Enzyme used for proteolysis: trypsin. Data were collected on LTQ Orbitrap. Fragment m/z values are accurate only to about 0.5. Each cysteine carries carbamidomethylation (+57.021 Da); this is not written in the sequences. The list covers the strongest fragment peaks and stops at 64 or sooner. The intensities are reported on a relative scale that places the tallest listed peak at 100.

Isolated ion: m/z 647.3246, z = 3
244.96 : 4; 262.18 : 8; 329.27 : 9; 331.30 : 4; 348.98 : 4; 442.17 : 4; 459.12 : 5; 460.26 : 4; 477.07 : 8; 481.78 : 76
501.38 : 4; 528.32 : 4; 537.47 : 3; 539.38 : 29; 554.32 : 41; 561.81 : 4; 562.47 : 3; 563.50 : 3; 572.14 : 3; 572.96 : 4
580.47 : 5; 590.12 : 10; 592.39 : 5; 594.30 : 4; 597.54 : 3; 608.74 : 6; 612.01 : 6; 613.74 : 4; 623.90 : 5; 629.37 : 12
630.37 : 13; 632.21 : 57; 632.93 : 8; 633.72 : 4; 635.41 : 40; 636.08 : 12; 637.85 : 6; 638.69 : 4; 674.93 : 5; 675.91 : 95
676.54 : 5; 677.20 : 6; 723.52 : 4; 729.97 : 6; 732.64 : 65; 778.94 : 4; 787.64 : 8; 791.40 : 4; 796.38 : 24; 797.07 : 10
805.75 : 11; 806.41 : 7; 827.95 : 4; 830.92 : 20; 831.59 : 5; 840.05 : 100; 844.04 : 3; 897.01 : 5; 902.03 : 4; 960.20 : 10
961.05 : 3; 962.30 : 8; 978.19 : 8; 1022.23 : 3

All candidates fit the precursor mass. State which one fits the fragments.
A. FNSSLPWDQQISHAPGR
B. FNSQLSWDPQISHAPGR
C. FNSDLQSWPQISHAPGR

Selected: B, FNSQLSWDPQISHAPGR.

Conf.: 0.99
Assigned peaks: 840.05: y15^2+, 675.91: y12^2+, 481.78: y9^2+, 732.64: y13^2+, 632.21: y11^2+, 539.38: y10^2+, 796.38: y14^2+, 830.92: y15-H2O^2+, 590.12: b5, 960.20: b8-H2O, 329.27: y3, 477.07: b4, 978.19: b8, 262.18: b2, 962.30: y9, 806.41: b14^2+, 677.20: b6, 897.01: y16^2+, 459.12: b4-H2O, 244.96: b2-NH3, 348.98: b3, 961.05: b8-H2O isotope, 572.14: b5-H2O